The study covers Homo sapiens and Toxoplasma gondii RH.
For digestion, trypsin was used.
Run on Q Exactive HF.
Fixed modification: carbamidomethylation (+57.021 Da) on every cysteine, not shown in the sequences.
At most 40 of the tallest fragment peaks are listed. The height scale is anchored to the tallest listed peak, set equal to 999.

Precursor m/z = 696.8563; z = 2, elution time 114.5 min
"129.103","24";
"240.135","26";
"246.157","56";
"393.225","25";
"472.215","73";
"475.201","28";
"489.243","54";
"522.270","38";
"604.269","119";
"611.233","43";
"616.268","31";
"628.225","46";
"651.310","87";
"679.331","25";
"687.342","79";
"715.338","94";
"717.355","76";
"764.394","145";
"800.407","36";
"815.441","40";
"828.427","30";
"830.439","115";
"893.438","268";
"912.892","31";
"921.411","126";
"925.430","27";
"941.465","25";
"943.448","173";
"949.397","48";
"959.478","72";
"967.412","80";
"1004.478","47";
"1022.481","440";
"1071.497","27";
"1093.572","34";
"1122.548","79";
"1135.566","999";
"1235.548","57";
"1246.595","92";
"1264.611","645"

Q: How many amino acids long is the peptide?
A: 11 amino acid residues.

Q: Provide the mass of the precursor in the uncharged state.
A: Take the m/z, subtract 1.00728, multiply what remains by 2, and you get 1391.698 Da.

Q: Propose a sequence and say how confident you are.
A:
  KELEELEEAFR | 99%

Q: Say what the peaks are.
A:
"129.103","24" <unknown>;
"240.135","26" <b2-H2O>;
"246.157","56" <unknown>;
"393.225","25" <y3>;
"472.215","73" <unknown>;
"475.201","28" <unknown>;
"489.243","54" <unknown>;
"522.270","38" <y4>;
"604.269","119" <unknown>;
"611.233","43" <unknown>;
"616.268","31" <unknown>;
"628.225","46" <unknown>;
"651.310","87" <y5>;
"679.331","25" <unknown>;
"687.342","79" <unknown>;
"715.338","94" <unknown>;
"717.355","76" <unknown>;
"764.394","145" <y6>;
"800.407","36" <unknown>;
"815.441","40" <unknown>;
"828.427","30" <unknown>;
"830.439","115" <unknown>;
"893.438","268" <y7>;
"912.892","31" <unknown>;
"921.411","126" <unknown>;
"925.430","27" <unknown>;
"941.465","25" <unknown>;
"943.448","173" <unknown>;
"949.397","48" <unknown>;
"959.478","72" <unknown>;
"967.412","80" <unknown>;
"1004.478","47" <y8-H2O>;
"1022.481","440" <y8>;
"1071.497","27" <unknown>;
"1093.572","34" <unknown>;
"1122.548","79" <unknown>;
"1135.566","999" <y9>;
"1235.548","57" <unknown>;
"1246.595","92" <y10-H2O>;
"1264.611","645" <y10>

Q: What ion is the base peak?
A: The identity of the m/z 1135.566 peak is y9: the last 9 residues (LEELEEAFR), charge 1+.

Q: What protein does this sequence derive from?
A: Alanine--tRNA ligase (TGVEG_219540, V4Z4M5, Toxoplasma gondii), residues 1083 to 1093 (shared; other genes: 1).